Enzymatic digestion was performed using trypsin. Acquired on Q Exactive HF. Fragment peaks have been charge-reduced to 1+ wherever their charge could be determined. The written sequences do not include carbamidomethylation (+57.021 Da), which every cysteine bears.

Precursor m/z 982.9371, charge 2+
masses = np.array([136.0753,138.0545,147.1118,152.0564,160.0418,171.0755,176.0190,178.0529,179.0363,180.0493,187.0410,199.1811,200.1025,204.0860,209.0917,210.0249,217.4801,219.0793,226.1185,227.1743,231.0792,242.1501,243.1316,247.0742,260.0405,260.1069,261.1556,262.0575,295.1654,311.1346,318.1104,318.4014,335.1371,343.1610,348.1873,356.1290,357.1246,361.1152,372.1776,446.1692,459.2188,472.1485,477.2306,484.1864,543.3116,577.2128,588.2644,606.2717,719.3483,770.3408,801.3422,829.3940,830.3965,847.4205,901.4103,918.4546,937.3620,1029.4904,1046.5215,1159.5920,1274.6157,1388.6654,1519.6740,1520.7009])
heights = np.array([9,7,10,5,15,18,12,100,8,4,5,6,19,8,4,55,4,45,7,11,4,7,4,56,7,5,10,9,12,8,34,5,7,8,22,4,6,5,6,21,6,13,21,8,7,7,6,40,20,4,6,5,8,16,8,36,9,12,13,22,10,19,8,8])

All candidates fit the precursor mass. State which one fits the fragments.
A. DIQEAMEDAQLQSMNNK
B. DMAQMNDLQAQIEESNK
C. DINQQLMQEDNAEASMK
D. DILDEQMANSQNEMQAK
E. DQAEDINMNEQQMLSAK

B. Ion matches (b and y): 2 for A, 16 for B, 2 for C, 1 for D and 1 for E.

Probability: 0.99
Assigned peaks: 247.0742 is b2 | 219.0793 is a2 | 606.2717 is y5 | 918.4546 is y8 | 318.1104 is b3 | 1159.5920 is y10 | 348.1873 is y3 | 477.2306 is y4 | 446.1692 is b4 | 719.3483 is y6 | 200.1025 is internal-AQ | 1388.6654 is y12 | 847.4205 is y7 | 1046.5215 is y9 | 1029.4904 is y9-NH3 | 261.1556 is y2 | 147.1118 is y1 | 1274.6157 is y11 | 343.1610 is internal-NDL | 830.3965 is y7-NH3 | 901.4103 is y8-NH3 | 577.2128 is b5 | 242.1501 is internal-LQ | 459.2188 is y4-H2O | 588.2644 is y5-H2O | 372.1776 is internal-IEE | 361.1152 is internal-MND | 829.3940 is y7-H2O | 260.1069 is internal-QM | 243.1316 is internal-IE